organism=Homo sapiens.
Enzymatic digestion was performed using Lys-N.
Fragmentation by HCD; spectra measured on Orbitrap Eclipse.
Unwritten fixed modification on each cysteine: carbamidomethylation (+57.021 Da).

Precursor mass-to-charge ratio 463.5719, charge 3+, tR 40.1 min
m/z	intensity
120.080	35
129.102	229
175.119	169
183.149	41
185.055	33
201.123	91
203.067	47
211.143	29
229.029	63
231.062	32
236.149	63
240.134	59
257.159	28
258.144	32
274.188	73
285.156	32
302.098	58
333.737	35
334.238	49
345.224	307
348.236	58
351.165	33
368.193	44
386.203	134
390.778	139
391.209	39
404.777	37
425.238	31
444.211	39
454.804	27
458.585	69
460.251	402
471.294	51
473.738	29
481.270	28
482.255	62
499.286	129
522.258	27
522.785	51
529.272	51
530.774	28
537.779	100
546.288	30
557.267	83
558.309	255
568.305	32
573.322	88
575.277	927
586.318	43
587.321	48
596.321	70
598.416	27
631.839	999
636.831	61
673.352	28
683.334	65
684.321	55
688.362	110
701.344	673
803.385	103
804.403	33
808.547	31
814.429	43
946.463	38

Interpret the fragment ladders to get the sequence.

The precursor at m/z 463.5719 with charge 3+ has a neutral mass of 1387.694 Da.

The y series is read from the C-terminus and starts from water plus a proton (19.018):
y1 175.119: +156.101 = R
y2 274.188: +99.069 = V
y3 345.224: +71.036 = A
y4 460.251: +115.027 = D
y5 575.277: +115.026 = D
y6 688.362: +113.085 = L/I
y7 803.385: +115.023 = D
Taking the last y ion from MH+ leaves 585.32 = residues not identified by this step

Series: b; read from: N-terminus; start: a proton (1.007):
b2 258.144: +257.137 = possibly E + K, or R + T
b3 386.203: +128.059 = Q
b4 499.286: +113.083 = L/I
b5 586.318: +87.032 = S
b6 701.344: +115.026 = D
b7 814.429: +113.085 = L/I

From these steps alone: [257.137]QLSDLDDAVR. I and L are not distinguished.

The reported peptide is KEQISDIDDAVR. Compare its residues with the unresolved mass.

KE weighs 257.138, for the gap of 257.137.
Total: 1387.694 Da calculated, 1387.694 Da from the precursor.

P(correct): 99%
Ion assignments: 575.277 is y5 | 701.344 is b6 | 460.251 is y4 | 345.224 is y3 | 175.119 is y1 | 386.203 is b3 | 499.286 is b4 | 688.362 is y6 | 803.385 is y7 | 201.123 is internal IS | 557.267 is y5-H2O | 274.188 is y2 | 683.334 is b6-H2O | 482.255 is b4-NH3 | 240.134 is b2-H2O | 302.098 is internal DDA | 684.321 is b6-NH3 | 471.294 is a4 | 203.067 is internal SD | 368.193 is b3-H2O | 814.429 is b7 | 586.318 is b5 | 444.211 is internal QISD | 185.055 is internal SD-H2O | 231.062 is internal DD | 568.305 is b5-H2O | 258.144 is b2 | 257.159 is y2-NH3 | 673.352 is a6